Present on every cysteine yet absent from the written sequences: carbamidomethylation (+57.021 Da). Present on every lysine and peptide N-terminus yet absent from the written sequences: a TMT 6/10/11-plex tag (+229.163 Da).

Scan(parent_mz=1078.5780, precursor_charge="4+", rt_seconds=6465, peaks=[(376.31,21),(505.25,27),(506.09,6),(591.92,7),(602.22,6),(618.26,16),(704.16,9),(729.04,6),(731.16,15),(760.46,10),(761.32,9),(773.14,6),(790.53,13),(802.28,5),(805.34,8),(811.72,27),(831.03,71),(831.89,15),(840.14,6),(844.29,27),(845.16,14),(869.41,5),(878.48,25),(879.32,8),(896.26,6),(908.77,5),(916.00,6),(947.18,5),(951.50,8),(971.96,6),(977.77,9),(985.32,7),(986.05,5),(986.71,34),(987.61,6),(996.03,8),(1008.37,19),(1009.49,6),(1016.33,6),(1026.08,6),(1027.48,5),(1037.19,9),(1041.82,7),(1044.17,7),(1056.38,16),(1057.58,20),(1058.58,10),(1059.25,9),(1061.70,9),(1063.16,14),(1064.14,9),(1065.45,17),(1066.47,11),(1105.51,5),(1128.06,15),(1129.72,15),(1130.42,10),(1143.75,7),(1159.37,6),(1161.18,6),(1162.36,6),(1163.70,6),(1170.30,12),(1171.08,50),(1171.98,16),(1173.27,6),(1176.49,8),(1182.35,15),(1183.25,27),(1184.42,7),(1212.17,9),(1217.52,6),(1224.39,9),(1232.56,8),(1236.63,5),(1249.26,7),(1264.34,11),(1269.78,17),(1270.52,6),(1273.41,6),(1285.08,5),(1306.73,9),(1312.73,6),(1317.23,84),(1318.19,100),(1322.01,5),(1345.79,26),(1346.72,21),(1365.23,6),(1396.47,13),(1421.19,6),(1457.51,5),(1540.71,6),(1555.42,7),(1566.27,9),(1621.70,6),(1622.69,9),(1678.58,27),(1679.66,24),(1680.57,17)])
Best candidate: AQASWAPQLPAGLTGPPVPCLPSQGEAPAEMGALLLEK 0.90
Modified residues: only the fixed ones
Molecular formula: C188[13C]8H314N46[15N]2O56S2
Share of listed intensity explained: 30%
Bonds covered: 11 of 37
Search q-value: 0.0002
Source protein: Histone-lysine N-methyltransferase EHMT2 (Ehmt2, Q9Z148)
Residues: 48-85
Species: Mus musculus
Observed mass: 4310.283 Da
Residues whose order the peaks leave open: A1-W5, A6-L9, P10-L13, P16-V18, P19-A29, E30-L34
Fragment matches: 376.31: y1, 505.25: y2, 618.26: y3, 731.16: y4, 1232.56: y9, 1171.08: y20^2, 1317.23: y23^2, 1345.79: y24^2, 1396.47: y25^2, 773.14: b5, 1182.35: b9, 1678.58: b15, 986.71: b18^2, 1026.08: b19-H2O^2, 844.29: b6 or y5, 506.09: y2 iso1, 1679.66: b15 iso1

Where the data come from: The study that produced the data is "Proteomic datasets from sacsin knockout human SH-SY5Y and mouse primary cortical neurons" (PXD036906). Sample from Mus musculus. The peptides result from digestion with trypsin. MS/MS fragmentation: CID. MS2 resolution: low (0.5 m/z tolerance).